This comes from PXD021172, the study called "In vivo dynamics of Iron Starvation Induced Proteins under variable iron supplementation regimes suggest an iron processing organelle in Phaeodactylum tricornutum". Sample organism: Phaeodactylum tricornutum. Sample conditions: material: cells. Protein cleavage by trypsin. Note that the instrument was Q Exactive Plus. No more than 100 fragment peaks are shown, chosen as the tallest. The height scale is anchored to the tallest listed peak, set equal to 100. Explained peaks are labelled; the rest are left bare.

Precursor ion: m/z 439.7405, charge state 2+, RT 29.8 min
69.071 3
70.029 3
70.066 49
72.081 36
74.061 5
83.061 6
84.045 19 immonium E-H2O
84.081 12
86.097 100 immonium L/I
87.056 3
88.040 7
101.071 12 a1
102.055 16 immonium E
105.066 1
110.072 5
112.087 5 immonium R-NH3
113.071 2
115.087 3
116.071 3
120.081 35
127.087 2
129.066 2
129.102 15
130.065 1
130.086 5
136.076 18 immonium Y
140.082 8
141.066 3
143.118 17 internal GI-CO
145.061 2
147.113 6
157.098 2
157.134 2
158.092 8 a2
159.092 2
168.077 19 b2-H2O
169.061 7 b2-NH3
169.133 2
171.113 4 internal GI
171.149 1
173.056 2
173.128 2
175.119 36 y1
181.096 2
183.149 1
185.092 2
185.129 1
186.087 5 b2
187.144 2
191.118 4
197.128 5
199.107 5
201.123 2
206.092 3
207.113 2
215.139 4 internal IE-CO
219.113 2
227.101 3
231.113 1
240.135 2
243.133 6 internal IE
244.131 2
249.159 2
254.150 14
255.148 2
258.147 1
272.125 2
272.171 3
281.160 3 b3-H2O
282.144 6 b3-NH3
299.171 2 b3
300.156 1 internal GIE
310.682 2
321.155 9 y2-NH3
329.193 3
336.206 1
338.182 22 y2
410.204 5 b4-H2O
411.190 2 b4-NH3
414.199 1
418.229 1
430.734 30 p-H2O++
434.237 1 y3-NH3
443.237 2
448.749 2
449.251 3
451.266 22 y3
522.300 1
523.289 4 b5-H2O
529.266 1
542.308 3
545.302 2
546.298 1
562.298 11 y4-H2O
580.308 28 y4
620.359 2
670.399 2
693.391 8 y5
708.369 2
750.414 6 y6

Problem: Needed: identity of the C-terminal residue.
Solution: It is arginine (R).

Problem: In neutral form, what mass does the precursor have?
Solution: The calculation (m/z − 1.00728) × 2 returns 877.466 Da.

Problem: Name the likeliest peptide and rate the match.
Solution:
* QGIEIYR 99%

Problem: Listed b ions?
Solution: b2 and b3.

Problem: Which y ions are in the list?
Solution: y1, y2, y3, y4, y5 and y6.

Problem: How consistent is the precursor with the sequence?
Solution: The calculated m/z comes out at 439.7402, for an error of +0.8 ppm.

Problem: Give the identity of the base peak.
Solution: The annotation at m/z 86.097 is immonium L/I, which stands for the immonium ion of leucine or isoleucine.